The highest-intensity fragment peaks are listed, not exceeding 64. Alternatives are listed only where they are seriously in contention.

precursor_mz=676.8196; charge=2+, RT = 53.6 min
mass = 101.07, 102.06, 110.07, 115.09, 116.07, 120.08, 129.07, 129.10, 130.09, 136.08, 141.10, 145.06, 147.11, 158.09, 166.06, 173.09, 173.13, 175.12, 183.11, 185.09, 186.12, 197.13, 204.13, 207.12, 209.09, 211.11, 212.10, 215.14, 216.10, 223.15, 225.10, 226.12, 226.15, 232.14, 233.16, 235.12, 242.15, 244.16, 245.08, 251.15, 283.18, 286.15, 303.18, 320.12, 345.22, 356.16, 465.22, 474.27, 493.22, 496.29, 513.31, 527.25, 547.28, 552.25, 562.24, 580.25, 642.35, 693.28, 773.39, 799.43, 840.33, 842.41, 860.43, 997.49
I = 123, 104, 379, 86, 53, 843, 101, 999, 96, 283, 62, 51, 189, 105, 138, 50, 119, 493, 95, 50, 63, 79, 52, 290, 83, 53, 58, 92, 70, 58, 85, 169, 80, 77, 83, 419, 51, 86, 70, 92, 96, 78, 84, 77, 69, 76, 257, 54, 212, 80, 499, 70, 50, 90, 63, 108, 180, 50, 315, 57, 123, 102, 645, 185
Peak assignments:
mz,ion
120.08,imm(F)
860.43,y7
513.31,y4
175.12,y1
235.12,internal-PH
110.07,imm(H)
773.39,y6
207.12,internal-PH-CO
465.22,a4
493.22,b4
997.49,y8
642.35,y5
226.12,internal-PQ
840.33,b7
101.07,imm(Q)
580.25,b5
158.09,y1-NH3
102.06,imm(E)
842.41,y7-H2O
552.25,a5
225.10,internal-HS
496.29,y4-NH3
356.16,b3
562.24,b5-H2O
242.15,internal-QL
693.28,b6-H2O
Sequence: [Gln->pyro-Glu]-QFPHSMEPQLR
Probability correct: 90%
Other candidates: none close
PTMs: cyclisation to pyroglutamate on the N-terminus; Elemental formula: C60H89N17O17S; Observed mass: 1351.625 Da; Order not fixed by the main ion series: Q1-P3, P8-L10

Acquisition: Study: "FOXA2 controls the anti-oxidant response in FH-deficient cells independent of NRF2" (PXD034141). Taxon: Mus musculus. Recorded for this sample: strain: Fh1-/- clone 1 cell line; material: cells; genotype: Fh1 knockout; time: 48 hours culture; extract: RIME immunoprecipitation, on-bead tryptic digest. Protease for the digest: trypsin. Spectra were recorded on Q Exactive HF using HCD fragmentation.